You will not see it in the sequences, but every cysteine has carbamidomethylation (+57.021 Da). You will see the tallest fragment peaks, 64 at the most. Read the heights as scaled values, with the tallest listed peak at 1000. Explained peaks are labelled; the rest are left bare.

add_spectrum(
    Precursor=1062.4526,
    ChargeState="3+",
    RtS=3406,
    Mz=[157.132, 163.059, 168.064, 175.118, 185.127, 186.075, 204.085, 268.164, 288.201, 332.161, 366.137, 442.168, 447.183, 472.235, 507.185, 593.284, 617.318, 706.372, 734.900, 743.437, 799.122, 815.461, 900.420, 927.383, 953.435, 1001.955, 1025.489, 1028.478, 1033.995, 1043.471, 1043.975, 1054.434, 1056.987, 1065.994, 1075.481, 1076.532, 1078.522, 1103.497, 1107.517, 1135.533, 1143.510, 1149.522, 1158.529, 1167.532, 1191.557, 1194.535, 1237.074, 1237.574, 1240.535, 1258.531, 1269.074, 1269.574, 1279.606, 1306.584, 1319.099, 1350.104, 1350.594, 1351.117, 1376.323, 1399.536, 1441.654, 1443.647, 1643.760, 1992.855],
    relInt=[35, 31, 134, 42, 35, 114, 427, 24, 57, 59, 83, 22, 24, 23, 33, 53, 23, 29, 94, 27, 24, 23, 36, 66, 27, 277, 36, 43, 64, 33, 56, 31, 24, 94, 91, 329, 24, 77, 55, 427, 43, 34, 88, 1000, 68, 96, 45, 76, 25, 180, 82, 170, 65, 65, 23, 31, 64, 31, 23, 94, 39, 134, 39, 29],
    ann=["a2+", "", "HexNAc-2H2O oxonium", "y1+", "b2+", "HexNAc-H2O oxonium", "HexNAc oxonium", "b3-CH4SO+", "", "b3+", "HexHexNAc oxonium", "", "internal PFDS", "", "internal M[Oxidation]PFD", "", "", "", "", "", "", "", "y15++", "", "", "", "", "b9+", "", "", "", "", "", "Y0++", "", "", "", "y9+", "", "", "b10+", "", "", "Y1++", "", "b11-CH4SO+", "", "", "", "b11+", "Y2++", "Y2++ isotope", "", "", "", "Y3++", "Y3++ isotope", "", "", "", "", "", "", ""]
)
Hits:
* ALM[Oxidation]PFDSLHDDPCLLTN[Glycan:HexNAc2Hex4]R (prob. 0.90)
Mods: oxidation on M3 and an N-glycan of composition HexNAc2Hex4 on N17
Chemical formula: C131H209N27O60S2
Calculated mass: 3184.3575 Da
Error: -6.7 ppm
Cleavages seen: 6 of 17
From protein: Myeloperoxidase (Mpo, P11247)
Residues: 349-366
Protein's organism: Mus musculus
Order not fixed by the main ion series: A1-L2, P4-H9, P12-N17

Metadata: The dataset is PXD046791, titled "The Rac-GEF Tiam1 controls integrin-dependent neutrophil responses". Species sampled: Mus musculus. Protease for the digest: trypsin. Instrument: Orbitrap Fusion Lumos; fragmentation: HCD.